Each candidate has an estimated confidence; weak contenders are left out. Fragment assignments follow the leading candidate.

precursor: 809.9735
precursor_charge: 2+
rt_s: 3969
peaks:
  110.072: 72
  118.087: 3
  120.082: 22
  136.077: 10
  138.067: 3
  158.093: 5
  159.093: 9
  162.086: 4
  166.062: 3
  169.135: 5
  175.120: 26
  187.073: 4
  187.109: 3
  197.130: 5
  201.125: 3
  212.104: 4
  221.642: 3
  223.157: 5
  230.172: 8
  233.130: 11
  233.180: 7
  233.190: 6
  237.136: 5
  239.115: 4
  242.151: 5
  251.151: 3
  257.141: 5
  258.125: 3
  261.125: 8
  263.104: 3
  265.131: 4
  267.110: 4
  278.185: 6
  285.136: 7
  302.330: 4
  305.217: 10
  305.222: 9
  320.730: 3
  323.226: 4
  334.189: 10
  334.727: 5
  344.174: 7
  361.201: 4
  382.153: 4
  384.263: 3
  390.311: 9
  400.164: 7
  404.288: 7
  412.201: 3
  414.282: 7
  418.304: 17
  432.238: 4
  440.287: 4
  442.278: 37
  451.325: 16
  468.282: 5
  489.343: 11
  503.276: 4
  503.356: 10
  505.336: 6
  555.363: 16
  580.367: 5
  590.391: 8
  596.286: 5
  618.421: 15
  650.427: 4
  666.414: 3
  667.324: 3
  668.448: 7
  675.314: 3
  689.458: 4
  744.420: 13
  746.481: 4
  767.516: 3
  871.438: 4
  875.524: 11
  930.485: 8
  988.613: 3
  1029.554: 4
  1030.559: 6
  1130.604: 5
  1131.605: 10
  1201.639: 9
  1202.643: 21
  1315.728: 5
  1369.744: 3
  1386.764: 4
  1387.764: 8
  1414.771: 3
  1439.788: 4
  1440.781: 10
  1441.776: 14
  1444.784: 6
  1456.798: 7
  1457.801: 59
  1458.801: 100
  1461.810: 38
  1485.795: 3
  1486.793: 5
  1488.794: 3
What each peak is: y1 +R (175.12), y2 +W (361.20), y3 +A (432.24), y4 +A (503.28), y6 +LQ (744.42), y8 +GE (930.49), y9 +V (1029.55), y10 +T (1130.60), y11 +A (1201.64), b1 +(tmtpro)-L (418.30), b2 +A (489.34), b3 +T (590.39), b4 +V (689.46), b5 +G (746.48), b6 +E (875.52), b7 +L (988.61), y1-NH3 (158.09), y2-NH3 (344.17), a1 (390.31), Imm-W (159.09), cleaved tag (305.22)
Peptide: (tmtpro)-LATVGELQAAWR 0.99
Modifications: a TMTpro tag on the N-terminus
Elemental formula: C67[13C]7H120N18[15N]2O20
Mass error: +9.9 ppm
Cleavages seen: 11 of 11
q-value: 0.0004
Measured neutral mass: 1617.932 Da

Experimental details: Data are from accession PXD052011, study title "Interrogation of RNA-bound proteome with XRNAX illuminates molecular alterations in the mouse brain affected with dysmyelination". Sample from Mus musculus. Experimental condition: material: whole brain. enzyme=trypsin. Mass spectrometer: Q Exactive HF-X. Fragmentation method: HCD.